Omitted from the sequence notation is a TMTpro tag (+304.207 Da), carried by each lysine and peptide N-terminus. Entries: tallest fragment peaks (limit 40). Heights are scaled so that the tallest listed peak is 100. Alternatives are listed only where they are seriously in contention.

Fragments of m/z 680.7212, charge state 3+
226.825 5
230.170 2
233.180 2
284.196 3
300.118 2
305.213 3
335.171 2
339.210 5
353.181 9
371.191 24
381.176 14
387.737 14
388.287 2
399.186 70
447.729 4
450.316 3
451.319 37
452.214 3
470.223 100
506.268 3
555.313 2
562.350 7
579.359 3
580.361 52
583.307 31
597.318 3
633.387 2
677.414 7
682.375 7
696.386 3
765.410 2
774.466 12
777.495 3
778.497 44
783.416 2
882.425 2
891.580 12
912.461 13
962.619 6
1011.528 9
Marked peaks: 284.196 (int VIA); 305.213 (intact tag); 339.210 (y3++); 387.737 (y4++); 451.319 (y1); 562.350 (y2-H2O); 580.361 (y2); 597.318 (b2); 677.414 (y3); 696.386 (b3); 765.410 (b4-H2O); 774.466 (y4); 783.416 (b4); 912.461 (b5); 1011.528 (b6)
Top candidate: YEVSEVIAAPPEK - 99%
Theoretical neutral mass: 2039.1436 Da | Precursor mass error: -0.9 ppm | Bonds covered: 9 of 12 | Species: Bdellovibrio bacteriovorus | Precursor neutral mass: 2039.142 Da | Order not fixed by the main ion series: Y1-E2, I7-A9

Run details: Organism of origin: Bdellovibrio bacteriovorus HD100. Experimental condition: strain: HD100 and K-12 MG1655; material: cell pellet; genotype: wild type; medium: Ca/HEPES buffer. Cleaved with trypsin. The experiment used Orbitrap Fusion Lumos as its mass spectrometer.